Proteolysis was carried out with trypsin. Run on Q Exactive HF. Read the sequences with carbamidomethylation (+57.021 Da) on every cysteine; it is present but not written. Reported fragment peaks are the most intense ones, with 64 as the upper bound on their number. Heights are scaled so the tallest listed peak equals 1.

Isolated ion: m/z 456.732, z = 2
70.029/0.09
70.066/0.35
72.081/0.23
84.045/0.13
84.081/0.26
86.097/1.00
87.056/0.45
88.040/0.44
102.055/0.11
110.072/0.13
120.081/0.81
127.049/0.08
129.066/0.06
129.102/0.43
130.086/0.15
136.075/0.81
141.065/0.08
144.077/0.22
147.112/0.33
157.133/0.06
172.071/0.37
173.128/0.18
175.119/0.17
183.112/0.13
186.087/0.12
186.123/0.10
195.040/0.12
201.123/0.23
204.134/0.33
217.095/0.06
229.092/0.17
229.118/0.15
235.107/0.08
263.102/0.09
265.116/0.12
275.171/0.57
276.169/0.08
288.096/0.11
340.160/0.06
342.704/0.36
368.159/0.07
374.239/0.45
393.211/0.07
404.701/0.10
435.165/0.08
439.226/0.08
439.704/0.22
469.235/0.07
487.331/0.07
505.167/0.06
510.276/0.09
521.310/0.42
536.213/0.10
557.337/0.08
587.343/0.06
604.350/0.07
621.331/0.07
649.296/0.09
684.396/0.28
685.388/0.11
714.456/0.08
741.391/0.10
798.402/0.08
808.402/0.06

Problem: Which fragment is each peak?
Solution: imm. V = 72.08; imm. K-NH3 = 84.08; a1 = 87.06; imm. F = 120.08; int AG = 129.07; y1-H2O = 129.10; y1-NH3 = 130.09; imm. Y = 136.08; a2 = 144.08; y1 = 147.11; b2 = 172.07; y2-H2O = 186.12; y2 = 204.13; b3 = 229.09; y3 = 275.17; int GYF = 368.16; y4 = 374.24; y5 = 521.31; y7 = 741.39

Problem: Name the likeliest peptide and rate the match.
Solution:
1) NGGYFVAGK	secure

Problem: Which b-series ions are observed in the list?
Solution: b2 and b3.